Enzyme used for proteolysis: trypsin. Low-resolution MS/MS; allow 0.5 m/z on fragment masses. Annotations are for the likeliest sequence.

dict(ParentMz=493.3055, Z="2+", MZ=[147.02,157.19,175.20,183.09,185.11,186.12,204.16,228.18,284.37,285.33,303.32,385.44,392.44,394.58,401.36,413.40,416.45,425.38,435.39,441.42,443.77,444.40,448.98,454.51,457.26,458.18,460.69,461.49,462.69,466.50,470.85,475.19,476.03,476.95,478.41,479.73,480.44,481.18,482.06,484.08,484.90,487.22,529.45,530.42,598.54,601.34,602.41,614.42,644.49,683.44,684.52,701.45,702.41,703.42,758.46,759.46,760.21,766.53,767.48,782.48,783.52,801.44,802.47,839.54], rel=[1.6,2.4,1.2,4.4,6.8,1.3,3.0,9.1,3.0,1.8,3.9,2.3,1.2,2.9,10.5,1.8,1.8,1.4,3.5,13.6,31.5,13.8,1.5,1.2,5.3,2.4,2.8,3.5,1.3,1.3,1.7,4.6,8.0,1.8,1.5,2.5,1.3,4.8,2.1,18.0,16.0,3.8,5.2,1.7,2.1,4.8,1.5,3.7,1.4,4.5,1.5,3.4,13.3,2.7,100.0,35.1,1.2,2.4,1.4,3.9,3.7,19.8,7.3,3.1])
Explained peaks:
ion	m/z
y2	204.16
b2	228.18
y3	303.32
y9++	443.77
b5	457.26
prec-H2O++	484.08
y5	529.45
y5 13C	530.42
y7	701.45
y8	758.46
y8 13C	759.46
b8	782.48
b9	839.54
Rank 1: VKGGDILVGK
Est. probability: 99%
Not ruled out: -
Formula: C44H80N12O13; Calculated mass: 984.5968 Da; Share of listed intensity explained: 52%; Backbone bonds with an ion: 7 of 9; Measured neutral mass: 984.596 Da; Residues whose order the peaks leave open: G4-D5